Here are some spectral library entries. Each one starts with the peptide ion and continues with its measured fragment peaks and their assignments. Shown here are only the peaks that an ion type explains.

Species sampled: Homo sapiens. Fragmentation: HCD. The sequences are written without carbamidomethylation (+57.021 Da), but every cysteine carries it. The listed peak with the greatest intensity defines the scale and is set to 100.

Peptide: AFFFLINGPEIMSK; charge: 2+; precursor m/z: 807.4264
> m/z=120.081; h=100; ann=immonium F
> m/z=129.103; h=14; ann=y1-H2O
> m/z=147.113; h=13; ann=y1
> m/z=191.119; h=38; ann=a2
> m/z=219.114; h=63; ann=b2
> m/z=233.166; h=9; ann=int FL-CO
> m/z=234.146; h=24; ann=y2
> m/z=261.161; h=13; ann=int FL
> m/z=267.150; h=29; ann=int FF-CO
> m/z=295.145; h=37; ann=int FF
> m/z=365.187; h=37; ann=y3
> m/z=366.183; h=86; ann=b3
> m/z=408.229; h=22; ann=int FFL
> m/z=442.213; h=11; ann=int FFF
> m/z=478.272; h=15; ann=y4
> m/z=485.256; h=19; ann=a4
> m/z=513.251; h=29; ann=b4
> m/z=598.343; h=17; ann=a5
> m/z=626.339; h=26; ann=b5
> m/z=704.368; h=26; ann=y6
> m/z=761.389; h=70; ann=y7
> m/z=858.409; h=18; ann=y8-NH3
> m/z=875.431; h=95; ann=y8
> m/z=971.495; h=9; ann=y9-NH3
> m/z=988.515; h=87; ann=y9
> m/z=1101.600; h=51; ann=y10
> m/z=1248.669; h=30; ann=y11
P(correct): 99%